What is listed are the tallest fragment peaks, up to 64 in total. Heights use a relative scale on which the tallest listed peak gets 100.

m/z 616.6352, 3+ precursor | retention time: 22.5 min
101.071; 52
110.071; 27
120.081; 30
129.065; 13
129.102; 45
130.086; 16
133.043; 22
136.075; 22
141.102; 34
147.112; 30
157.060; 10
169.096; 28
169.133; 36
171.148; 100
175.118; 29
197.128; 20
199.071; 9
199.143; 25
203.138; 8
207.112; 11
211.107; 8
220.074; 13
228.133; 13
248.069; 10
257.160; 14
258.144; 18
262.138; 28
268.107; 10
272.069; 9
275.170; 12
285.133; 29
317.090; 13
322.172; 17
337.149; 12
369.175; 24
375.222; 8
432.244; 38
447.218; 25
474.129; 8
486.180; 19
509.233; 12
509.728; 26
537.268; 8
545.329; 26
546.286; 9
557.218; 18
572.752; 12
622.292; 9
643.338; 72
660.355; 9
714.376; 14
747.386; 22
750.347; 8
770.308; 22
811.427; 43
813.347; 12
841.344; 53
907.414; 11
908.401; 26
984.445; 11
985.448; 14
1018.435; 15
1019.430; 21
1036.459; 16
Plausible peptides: {"FHPDTGDAPVPAPVGDQK": "99%"}
Modified residues: none
Error: -0.7 ppm
Share of listed intensity explained: 44%
Protein match: Nucleobindin-1 (NUCB1, A0A3Q2KN19)
Residues: 436-453
Order not shown by the fragments: F1-H2, P3-D7, P9-V10, G15-D16
Explained peaks:
101.071; 52 "imm. Q"
110.071; 27 "imm. H"
120.081; 30 "imm. F"
129.065; 13 "?"
129.102; 45 "y(1)-18"
130.086; 16 "y(1)-17"
133.043; 22 "?"
136.075; 22 "?"
141.102; 34 "?"
147.112; 30 "y(1)"
157.060; 10 "?"
169.096; 28 "?"
169.133; 36 "?"
171.148; 100 "?"
175.118; 29 "?"
197.128; 20 "?"
199.071; 9 "?"
199.143; 25 "?"
203.138; 8 "?"
207.112; 11 "?"
211.107; 8 "?"
220.074; 13 "?"
228.133; 13 "?"
248.069; 10 "?"
257.160; 14 "y(2)-18"
258.144; 18 "y(2)-17"
262.138; 28 "?"
268.107; 10 "?"
272.069; 9 "?"
275.170; 12 "y(2)"
285.133; 29 "b(2)"
317.090; 13 "?"
322.172; 17 "y(6)^2"
337.149; 12 "?"
369.175; 24 "int. PVGD"
375.222; 8 "?"
432.244; 38 "?"
447.218; 25 "y(4)"
474.129; 8 "?"
486.180; 19 "int. PDTGD"
509.233; 12 "?"
509.728; 26 "?"
537.268; 8 "int. PAPVGD"
545.329; 26 "?"
546.286; 9 "y(5)"
557.218; 18 "int. PDTGDA"
572.752; 12 "?"
622.292; 9 "?"
643.338; 72 "y(6)"
660.355; 9 "?"
714.376; 14 "y(7)"
747.386; 22 "?"
750.347; 8 "?"
770.308; 22 "b(7)"
811.427; 43 "y(8)"
813.347; 12 "a(8)"
841.344; 53 "b(8)"
907.414; 11 "?"
908.401; 26 "?"
984.445; 11 "?"
985.448; 14 "?"
1018.435; 15 "?"
1019.430; 21 "?"
1036.459; 16 "?"

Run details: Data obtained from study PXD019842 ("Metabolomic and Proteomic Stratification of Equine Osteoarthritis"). The sample material stems from Equus caballus. Enzyme: trypsin. Data were collected on Q Exactive.